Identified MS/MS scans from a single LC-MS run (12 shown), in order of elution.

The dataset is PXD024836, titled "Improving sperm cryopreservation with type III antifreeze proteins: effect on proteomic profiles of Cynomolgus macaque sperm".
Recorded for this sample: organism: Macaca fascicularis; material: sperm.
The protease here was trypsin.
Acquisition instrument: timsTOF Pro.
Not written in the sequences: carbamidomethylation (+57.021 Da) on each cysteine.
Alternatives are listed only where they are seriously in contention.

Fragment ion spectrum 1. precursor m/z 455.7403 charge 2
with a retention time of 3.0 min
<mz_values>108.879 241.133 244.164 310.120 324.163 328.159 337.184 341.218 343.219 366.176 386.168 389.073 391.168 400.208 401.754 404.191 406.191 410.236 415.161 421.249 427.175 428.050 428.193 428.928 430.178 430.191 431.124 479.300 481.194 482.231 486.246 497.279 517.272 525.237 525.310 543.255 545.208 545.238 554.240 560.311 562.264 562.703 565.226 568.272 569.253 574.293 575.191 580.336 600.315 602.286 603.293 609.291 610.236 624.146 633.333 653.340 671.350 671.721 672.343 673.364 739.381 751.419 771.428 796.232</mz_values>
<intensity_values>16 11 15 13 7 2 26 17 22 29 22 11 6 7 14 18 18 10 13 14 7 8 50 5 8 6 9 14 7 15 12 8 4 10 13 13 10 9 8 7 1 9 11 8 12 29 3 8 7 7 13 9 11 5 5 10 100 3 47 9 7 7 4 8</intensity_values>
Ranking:
- (-17.03)-QKPGLCPK (very strong, 98%)
Peak annotations: [(671.35, "y6"), (428.19, "internal PGLC"), (574.29, "y5"), (337.18, "b3"), (404.19, "y3"), (244.16, "y2"), (517.27, "y4")]

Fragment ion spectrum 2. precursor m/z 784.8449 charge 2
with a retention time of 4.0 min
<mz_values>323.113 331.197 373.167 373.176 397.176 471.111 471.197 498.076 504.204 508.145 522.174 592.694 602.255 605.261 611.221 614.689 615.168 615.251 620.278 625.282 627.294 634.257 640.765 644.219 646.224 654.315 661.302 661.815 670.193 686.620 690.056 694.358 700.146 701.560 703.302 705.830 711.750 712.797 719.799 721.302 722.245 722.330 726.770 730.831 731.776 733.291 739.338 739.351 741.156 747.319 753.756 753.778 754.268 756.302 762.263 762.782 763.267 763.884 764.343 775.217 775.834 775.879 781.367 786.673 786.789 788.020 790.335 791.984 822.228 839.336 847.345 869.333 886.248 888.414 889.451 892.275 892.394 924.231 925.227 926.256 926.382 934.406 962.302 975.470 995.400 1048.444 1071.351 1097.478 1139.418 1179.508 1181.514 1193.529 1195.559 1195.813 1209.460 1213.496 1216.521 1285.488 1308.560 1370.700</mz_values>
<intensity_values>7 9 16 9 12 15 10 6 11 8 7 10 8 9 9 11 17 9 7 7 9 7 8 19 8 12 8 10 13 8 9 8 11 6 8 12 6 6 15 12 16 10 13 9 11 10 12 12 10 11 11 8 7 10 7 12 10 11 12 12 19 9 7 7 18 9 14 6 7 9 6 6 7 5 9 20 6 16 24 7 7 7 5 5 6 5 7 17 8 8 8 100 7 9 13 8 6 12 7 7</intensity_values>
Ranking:
- SCKPETSGPPHEDK (strong, 90%)
Peak annotations: [(1193.53, "y11"), (775.83, "precursor-H2O++"), (790.34, "b7"), (722.33, "y6"), (373.18, "y3-H2O"), (703.30, "b6"), (602.26, "b5"), (926.38, "b9-H2O"), (625.28, "y5"), (847.35, "b8")]

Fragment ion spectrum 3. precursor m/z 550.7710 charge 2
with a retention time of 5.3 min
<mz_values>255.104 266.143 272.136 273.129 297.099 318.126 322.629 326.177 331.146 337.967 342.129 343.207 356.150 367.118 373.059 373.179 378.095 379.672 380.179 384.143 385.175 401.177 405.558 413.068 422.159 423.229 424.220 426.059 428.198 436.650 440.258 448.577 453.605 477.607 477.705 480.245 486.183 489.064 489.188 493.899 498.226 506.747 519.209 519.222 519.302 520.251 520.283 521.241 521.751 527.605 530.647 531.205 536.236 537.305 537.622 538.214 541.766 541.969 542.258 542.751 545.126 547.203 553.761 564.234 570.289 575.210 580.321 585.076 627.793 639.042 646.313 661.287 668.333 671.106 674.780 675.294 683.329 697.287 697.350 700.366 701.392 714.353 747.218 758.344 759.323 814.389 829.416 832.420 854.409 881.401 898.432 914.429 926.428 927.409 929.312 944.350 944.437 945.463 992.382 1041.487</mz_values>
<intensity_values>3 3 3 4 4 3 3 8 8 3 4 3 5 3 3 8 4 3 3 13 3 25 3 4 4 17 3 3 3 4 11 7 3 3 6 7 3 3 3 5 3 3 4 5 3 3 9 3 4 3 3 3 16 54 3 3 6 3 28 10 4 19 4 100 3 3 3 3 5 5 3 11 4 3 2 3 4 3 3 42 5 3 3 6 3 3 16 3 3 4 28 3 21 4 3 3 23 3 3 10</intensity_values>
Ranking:
- RDEYPPPAR (very strong, 99%)
Peak annotations: [(564.23, "b4"), (537.31, "y5"), (700.37, "y6"), (898.43, "a8"), (542.26, "precursor-NH3++"), (401.18, "b3"), (944.44, "y8"), (926.43, "b8"), (547.20, "b4-NH3"), (423.23, "y4-NH3"), (829.42, "y7"), (384.14, "b3-NH3"), (440.26, "y4"), (661.29, "b5"), (520.28, "y5-NH3"), (373.18, "a3"), (326.18, "y3-NH3"), (331.15, "b5++"), (541.77, "precursor-H2O++"), (758.34, "b6"), (927.41, "y8-NH3"), (255.10, "b2-NH3"), (272.14, "b2"), (322.63, "b5-NH3++"), (428.20, "b7++"), (343.21, "y3"), (379.67, "b6++")]

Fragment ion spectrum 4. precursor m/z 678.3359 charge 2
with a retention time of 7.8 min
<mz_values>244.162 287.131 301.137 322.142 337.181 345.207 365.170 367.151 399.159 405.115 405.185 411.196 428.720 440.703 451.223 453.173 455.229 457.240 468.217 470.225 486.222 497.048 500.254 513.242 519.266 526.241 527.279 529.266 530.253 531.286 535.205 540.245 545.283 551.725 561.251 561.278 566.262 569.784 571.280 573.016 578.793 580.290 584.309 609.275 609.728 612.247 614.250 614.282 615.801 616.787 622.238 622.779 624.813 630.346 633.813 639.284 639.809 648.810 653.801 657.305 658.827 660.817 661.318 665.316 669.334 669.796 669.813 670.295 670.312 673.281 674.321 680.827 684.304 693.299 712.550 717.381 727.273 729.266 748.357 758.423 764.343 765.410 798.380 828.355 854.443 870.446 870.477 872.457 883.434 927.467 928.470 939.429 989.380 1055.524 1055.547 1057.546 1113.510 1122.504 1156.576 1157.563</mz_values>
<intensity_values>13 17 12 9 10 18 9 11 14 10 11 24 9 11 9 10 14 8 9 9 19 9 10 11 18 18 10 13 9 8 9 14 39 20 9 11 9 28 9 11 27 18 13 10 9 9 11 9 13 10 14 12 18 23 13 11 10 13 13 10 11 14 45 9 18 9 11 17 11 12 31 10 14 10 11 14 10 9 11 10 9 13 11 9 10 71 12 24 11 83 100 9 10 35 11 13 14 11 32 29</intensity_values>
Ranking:
- AQTQGPVEAETPK (very strong, 99%)
Peak annotations: [(927.47, "y9"), (870.45, "y8"), (545.28, "y5"), (1156.58, "y11"), (674.32, "y6"), (569.78, "y11-H2O++"), (578.79, "y11++"), (411.20, "b4-H2O"), (486.22, "b5"), (345.21, "y3"), (519.27, "y10-H2O++"), (526.24, "internal PVEAE"), (669.33, "precursor-H2O++"), (287.13, "internal TQG"), (455.23, "y9-H2O++"), (633.81, "y12-H2O++"), (244.16, "y2"), (1055.55, "y10"), (670.31, "precursor-NH3++ isotope"), (669.81, "precursor-NH3++"), (657.31, "y6-NH3"), (527.28, "y5-H2O"), (566.26, "b6-NH3"), (665.32, "b7-NH3"), (468.22, "b5-H2O")]

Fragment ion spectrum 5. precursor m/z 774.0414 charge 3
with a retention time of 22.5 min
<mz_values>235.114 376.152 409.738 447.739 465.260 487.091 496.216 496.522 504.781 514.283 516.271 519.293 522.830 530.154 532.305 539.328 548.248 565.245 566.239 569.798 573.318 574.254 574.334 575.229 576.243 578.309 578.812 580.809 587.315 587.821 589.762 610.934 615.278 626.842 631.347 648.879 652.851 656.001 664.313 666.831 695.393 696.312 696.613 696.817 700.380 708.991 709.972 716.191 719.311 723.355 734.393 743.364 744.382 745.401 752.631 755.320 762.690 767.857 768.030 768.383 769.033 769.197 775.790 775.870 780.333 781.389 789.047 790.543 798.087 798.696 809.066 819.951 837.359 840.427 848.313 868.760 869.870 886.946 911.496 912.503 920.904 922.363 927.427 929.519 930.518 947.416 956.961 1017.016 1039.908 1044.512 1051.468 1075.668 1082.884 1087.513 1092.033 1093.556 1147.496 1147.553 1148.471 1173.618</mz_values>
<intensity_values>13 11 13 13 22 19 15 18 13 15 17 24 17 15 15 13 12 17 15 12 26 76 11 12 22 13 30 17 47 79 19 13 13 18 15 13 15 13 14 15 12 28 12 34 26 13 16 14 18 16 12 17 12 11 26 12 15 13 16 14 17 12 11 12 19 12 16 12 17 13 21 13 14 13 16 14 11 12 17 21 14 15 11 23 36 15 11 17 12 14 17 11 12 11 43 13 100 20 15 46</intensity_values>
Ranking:
- HPLKPDIQPFPQSASESCPGK (strong, 90%)
Peak annotations: [(1147.50, "y11"), (574.25, "y11++"), (587.32, "b10++"), (1173.62, "b10"), (1092.03, "y20++"), (696.82, "y13++ isotope"), (578.81, "b10-NH3++"), (696.31, "y13++"), (929.52, "b8"), (465.26, "b8++"), (626.84, "b11-H2O++"), (565.25, "y11-H2O++"), (911.50, "b8-H2O"), (768.03, "precursor-H2O+++"), (235.11, "b2"), (578.31, "b10-H2O++"), (504.78, "b9-H2O++"), (734.39, "b13-H2O++"), (548.25, "y5"), (886.95, "b16++"), (1087.51, "b20++")]

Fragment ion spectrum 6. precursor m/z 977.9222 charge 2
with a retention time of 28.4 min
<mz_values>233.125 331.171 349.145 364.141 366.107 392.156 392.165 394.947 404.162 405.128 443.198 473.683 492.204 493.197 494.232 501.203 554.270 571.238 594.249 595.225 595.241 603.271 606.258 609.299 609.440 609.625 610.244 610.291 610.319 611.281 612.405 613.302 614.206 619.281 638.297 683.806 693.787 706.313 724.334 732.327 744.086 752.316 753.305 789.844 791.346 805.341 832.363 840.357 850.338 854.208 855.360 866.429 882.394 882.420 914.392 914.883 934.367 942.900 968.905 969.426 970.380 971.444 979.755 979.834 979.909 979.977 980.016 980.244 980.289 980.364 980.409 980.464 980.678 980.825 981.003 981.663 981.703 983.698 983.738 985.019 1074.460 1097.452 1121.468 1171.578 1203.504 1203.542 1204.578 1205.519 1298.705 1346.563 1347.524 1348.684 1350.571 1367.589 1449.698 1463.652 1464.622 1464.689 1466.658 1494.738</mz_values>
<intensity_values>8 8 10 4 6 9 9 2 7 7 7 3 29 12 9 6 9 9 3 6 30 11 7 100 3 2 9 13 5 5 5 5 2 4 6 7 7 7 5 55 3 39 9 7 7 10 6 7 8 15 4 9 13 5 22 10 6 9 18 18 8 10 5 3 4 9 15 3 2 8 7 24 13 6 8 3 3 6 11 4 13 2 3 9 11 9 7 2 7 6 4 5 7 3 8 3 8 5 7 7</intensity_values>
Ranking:
- AGTFDPYPSHSADPYMAK (strong, 90%)
Peak annotations: [(609.30, "y5"), (732.33, "y13++"), (752.32, "b7"), (595.24, "internal PSHSAD"), (492.20, "b5"), (969.43, "precursor-NH3++"), (968.91, "precursor-H2O++"), (882.39, "y8"), (571.24, "b6-H2O"), (1203.54, "y11"), (706.31, "y6-H2O"), (683.81, "y12++"), (789.84, "y14++"), (1346.56, "b13"), (724.33, "y6"), (1463.65, "y13")]

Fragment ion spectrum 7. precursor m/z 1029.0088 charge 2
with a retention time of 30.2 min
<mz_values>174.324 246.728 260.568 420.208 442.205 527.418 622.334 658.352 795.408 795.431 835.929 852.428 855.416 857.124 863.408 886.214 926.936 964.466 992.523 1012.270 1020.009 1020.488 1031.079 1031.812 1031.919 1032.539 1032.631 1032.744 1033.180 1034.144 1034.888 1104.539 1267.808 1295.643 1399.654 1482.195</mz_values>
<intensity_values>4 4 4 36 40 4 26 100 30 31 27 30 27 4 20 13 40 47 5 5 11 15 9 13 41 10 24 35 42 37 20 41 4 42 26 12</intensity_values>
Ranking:
- MVGTAVVHGTIQTVNEDTGK (strong, 90%)
Peak annotations: [(658.35, "b7"), (1104.54, "y10"), (442.21, "b5-H2O"), (420.21, "y4"), (852.43, "b9"), (795.41, "b8"), (1399.65, "y13"), (863.41, "y8"), (1020.49, "precursor-NH3++"), (1020.01, "precursor-H2O++")]

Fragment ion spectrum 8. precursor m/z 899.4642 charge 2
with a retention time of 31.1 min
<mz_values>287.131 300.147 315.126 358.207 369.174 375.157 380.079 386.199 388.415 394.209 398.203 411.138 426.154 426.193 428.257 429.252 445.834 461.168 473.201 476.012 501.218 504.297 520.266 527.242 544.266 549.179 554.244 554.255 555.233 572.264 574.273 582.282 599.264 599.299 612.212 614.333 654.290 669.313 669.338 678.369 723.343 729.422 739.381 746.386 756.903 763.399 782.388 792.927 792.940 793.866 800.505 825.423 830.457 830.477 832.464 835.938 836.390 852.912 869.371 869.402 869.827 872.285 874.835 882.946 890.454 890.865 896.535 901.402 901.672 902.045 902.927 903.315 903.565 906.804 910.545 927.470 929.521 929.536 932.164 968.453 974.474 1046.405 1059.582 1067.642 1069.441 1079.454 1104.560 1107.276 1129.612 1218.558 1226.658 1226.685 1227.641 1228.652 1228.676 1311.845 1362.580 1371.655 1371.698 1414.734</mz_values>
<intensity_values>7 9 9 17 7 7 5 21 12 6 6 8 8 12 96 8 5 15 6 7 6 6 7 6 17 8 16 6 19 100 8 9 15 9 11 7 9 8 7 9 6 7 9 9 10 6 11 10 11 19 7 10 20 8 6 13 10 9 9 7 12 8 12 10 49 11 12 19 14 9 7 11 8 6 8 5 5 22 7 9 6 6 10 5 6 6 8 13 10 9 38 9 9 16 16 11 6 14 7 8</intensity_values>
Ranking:
- QSAVGEPAEVTTTVPVGR (very strong, 99%)
Peak annotations: [(572.26, "b6"), (428.26, "y4"), (890.45, "precursor-H2O++"), (929.54, "y9"), (386.20, "b4"), (555.23, "b6-NH3"), (358.21, "a4"), (544.27, "a6"), (426.19, "b5-NH3"), (1129.61, "y11"), (678.37, "y13++"), (968.45, "b10"), (1226.69, "y12"), (599.30, "internal PAEVTT"), (830.48, "y8"), (669.31, "b7"), (369.17, "b4-NH3"), (869.40, "b9"), (287.13, "b3"), (729.42, "y7"), (554.26, "b6-H2O"), (723.34, "b8-NH3")]

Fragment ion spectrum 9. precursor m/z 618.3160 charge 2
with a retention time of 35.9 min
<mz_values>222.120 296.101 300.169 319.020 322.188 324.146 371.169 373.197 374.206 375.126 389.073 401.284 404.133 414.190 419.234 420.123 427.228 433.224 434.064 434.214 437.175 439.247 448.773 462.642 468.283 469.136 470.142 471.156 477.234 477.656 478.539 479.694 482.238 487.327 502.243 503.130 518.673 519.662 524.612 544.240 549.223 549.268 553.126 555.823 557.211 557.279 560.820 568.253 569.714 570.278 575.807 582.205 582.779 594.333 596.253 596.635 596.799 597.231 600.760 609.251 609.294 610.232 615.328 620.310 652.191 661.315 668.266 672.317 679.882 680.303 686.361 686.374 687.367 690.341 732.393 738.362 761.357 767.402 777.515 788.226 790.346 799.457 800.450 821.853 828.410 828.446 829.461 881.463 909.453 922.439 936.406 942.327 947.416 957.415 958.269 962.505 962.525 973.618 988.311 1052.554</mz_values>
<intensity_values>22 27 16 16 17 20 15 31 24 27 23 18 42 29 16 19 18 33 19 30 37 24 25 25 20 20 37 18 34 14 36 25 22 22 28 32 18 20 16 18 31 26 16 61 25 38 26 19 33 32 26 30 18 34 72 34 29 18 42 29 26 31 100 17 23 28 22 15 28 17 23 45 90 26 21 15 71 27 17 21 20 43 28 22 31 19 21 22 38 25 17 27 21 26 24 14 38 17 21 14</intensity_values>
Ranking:
- LCYIALEPEK (strong, 90%)
Peak annotations: [(615.33, "y5"), (686.37, "y6"), (799.46, "y7"), (962.53, "y8"), (502.24, "y4")]

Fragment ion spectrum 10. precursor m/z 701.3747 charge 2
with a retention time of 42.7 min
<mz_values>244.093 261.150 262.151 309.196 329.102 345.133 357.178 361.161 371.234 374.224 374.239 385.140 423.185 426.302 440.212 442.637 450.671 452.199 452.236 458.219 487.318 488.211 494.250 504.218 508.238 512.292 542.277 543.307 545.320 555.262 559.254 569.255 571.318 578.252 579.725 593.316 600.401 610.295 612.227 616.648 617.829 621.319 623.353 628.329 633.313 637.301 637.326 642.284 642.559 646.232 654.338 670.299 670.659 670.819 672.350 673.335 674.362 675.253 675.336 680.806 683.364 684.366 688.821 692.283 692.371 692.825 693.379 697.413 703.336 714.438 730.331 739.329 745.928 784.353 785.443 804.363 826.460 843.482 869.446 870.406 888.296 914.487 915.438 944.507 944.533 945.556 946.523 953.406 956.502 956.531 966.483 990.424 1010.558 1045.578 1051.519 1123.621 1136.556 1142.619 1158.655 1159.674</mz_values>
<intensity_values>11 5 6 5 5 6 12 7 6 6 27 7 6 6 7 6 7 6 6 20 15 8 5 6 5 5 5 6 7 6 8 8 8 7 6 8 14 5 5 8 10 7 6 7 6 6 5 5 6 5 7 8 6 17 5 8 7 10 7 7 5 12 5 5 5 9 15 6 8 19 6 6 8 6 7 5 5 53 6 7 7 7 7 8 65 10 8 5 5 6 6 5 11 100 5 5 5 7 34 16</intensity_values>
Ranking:
- DQLTTENIILGGK (very strong, 99%)
Peak annotations: [(1045.58, "y10"), (944.53, "y9"), (843.48, "y8"), (1158.66, "y11"), (374.24, "y4"), (458.22, "b4"), (714.44, "y7"), (487.32, "y5"), (600.40, "y6"), (357.18, "b3"), (244.09, "b2"), (670.30, "b6-H2O"), (571.32, "y11-NH3++"), (440.21, "b4-H2O"), (915.44, "b8"), (784.35, "b7-H2O"), (697.41, "y7-NH3"), (261.15, "y3"), (692.37, "precursor-H2O++"), (826.46, "y8-NH3")]

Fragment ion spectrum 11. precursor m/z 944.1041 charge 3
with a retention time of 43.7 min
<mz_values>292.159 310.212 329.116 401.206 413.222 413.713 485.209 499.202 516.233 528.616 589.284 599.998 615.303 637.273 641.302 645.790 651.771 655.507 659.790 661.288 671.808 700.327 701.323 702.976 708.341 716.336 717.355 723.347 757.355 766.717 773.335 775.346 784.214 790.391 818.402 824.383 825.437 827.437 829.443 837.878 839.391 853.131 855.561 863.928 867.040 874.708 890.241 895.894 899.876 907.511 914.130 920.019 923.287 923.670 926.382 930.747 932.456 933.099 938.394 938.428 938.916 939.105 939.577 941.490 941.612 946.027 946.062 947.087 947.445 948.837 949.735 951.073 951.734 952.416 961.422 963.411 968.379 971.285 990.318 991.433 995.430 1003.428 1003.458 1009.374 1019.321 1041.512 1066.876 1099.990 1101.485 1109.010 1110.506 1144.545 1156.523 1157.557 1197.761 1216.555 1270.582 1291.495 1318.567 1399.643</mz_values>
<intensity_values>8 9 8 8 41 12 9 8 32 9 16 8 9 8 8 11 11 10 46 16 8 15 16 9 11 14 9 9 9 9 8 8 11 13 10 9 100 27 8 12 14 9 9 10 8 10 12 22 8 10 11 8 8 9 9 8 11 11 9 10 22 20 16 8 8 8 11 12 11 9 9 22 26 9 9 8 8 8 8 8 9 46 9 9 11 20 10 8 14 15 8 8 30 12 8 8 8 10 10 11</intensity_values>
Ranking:
- KYPEAQTENQEIGWDSEPLVDPER (very strong, 99%)
Peak annotations: [(825.44, "y7"), (659.79, "b11++"), (1003.43, "b17++"), (413.22, "y7++"), (516.23, "y4"), (1156.52, "y10"), (938.92, "b16++"), (1041.51, "y9"), (589.28, "b5"), (700.33, "y12++"), (716.34, "b12++"), (837.88, "b14++"), (947.45, "b8"), (1399.64, "y12"), (818.40, "b7"), (938.43, "precursor-NH3+++"), (1318.57, "b11"), (615.30, "y5"), (717.36, "b6"), (499.20, "y4-NH3"), (671.81, "y11++"), (1099.99, "b19-NH3++"), (292.16, "b2"), (401.21, "y3")]

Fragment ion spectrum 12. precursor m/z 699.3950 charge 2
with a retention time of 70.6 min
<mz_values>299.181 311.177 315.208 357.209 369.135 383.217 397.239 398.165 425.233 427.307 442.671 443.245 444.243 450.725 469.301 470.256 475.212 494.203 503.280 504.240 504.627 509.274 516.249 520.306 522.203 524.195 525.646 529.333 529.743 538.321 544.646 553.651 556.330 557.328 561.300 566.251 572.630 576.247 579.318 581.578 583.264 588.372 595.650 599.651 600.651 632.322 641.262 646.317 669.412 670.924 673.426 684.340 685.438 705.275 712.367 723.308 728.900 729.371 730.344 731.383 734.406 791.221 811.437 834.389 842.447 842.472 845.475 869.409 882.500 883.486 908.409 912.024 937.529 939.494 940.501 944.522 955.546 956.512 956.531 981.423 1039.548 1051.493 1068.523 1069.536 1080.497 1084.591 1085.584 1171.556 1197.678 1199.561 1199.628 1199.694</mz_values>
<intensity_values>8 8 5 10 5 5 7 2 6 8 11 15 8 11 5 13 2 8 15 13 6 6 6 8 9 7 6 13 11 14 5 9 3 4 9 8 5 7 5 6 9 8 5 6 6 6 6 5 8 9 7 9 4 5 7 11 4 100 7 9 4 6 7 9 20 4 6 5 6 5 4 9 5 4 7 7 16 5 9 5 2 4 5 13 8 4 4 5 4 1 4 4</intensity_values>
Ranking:
- SLLELIPELNEK (very strong, 99%)
Peak annotations: [(729.37, "y6"), (955.55, "y8"), (443.25, "b4"), (503.28, "y4"), (538.32, "b5-H2O"), (669.41, "b6"), (632.32, "y5"), (425.23, "b4-H2O"), (469.30, "internal LLEL"), (937.53, "y8-H2O"), (842.47, "y7"), (1197.68, "y10"), (1084.59, "y9"), (556.33, "b5")]